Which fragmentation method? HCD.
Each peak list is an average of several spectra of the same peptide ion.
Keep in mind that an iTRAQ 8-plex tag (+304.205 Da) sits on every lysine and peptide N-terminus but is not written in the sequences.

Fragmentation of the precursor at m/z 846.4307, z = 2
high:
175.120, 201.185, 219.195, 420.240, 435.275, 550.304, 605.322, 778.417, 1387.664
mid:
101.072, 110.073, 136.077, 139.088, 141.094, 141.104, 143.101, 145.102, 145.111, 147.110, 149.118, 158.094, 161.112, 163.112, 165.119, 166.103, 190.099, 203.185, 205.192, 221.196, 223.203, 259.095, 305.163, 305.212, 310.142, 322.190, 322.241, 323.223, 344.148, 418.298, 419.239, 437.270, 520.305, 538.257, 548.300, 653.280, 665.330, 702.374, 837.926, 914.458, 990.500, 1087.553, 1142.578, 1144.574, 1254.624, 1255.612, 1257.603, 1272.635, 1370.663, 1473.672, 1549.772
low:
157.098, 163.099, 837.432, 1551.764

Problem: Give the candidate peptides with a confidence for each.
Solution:
- DQGPPDLDDIFR [very strong]

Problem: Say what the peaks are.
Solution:
175.120 → y1 +R
322.190 → y2 +F
435.275 → y3 +I
550.304 → y4 +D
665.330 → y5 +D
778.417 → y6 +L
990.500 → y8 +PD
1087.553 → y9 +P
1144.574 → y10 +G
1272.635 → y11 +Q
420.240 → b1 +D
548.300 → b2 +Q
605.322 → b3 +G
702.374 → b4 +P
914.458 → b6 +PD
1142.578 → b8 +LD
1257.603 → b9 +D
158.094 → y1-NH3
305.163 → y2-NH3
1254.624 → y11-H2O
1255.612 → y11-NH3
520.305 → a2
837.432 → p-H2O²⁺
837.926 → p-NH3²⁺
310.142 → internal PPD
344.148 → internal DLD
538.257 → internal PPDLD
653.280 → internal PPDLDD
101.072 → Q immonium
305.212 → intact tag